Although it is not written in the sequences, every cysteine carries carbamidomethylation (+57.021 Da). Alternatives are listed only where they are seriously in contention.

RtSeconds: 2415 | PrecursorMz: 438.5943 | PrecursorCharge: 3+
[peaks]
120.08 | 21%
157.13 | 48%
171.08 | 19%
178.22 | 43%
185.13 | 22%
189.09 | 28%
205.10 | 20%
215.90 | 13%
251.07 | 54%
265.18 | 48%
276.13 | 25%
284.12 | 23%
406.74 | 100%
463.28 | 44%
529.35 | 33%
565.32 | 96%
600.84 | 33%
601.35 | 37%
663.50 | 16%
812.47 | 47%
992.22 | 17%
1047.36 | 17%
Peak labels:
ion	m/z
y4	529.35
y4(2+)	265.18
y7	812.47
y7(2+)	406.74
y8(2+)	463.28
y10(2+)	565.32
y11(2+)	600.84
b2	185.13
a2	157.13
int(GF)	205.10
int(AGF)	276.13
int(PAD)	284.12
imm. F	120.08
y11(2+) iso1	601.35
Candidate: LAGFLPADVRVR
Posterior probability: 0.90
PTMs: none; Calculated monoisotopic mass: 1312.7616 Da; Precursor mass error: -0.4 ppm; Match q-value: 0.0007; Source protein: tRNA pseudouridine synthase A (truA, I7FGI9)

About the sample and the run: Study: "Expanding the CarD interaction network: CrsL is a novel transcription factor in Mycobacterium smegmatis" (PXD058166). Taxon: Mycolicibacterium smegmatis. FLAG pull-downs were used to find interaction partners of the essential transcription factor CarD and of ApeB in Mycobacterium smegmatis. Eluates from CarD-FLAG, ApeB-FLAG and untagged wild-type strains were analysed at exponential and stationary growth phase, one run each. Sample conditions: material: cells; genotype: wild type (untagged); time: exponential phase (6 h); medium: Middlebrook 7H9 with 0.2% glycerol and 0.05% Tween 80; extract: anti-FLAG immunoprecipitation eluate. The peptides come from proteins digested with trypsin. Measured on Orbitrap Fusion Lumos (HCD).